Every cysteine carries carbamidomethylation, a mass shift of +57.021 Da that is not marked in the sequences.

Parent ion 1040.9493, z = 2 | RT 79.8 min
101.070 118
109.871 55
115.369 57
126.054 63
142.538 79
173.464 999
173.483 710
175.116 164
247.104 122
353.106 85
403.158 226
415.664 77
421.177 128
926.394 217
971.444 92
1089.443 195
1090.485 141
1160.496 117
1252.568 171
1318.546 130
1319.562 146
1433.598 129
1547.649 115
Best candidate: EYQLNDSAAYYLNDMDR (90%)
PTMs: none | Chemical formula: C89H129N23O33S | Matched intensity: 35% | Cleavages seen: 8 of 16 | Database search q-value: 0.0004 | Protein match: Guanine nucleotide-binding protein G(i) subunit alpha-2 (ROHU_015040, A0A498NS01) | Species: Labeo rohita | Observed mass: 2079.884 Da | Order taken from the database: E1-Q3, D6-A8, L12-D16
Fragment annotation: 175.116 -> y1+, 926.394 -> y7+, 1089.443 -> y8+, 1160.496 -> y9+, 1433.598 -> y12+, 1547.649 -> y13+, 421.177 -> b3+, 1318.546 -> b11+, 403.158 -> b3-H2O+, 101.070 -> immonium Q

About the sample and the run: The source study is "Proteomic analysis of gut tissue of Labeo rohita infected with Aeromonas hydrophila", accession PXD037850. The sample derives from Labeo rohita. Sample details: material: intestine tissue; treatment: vehicle (PBS injection); time: 48 hours post infection. Proteolysis was carried out with trypsin. For these measurements the instrument was Orbitrap Fusion and fragmentation was done by HCD.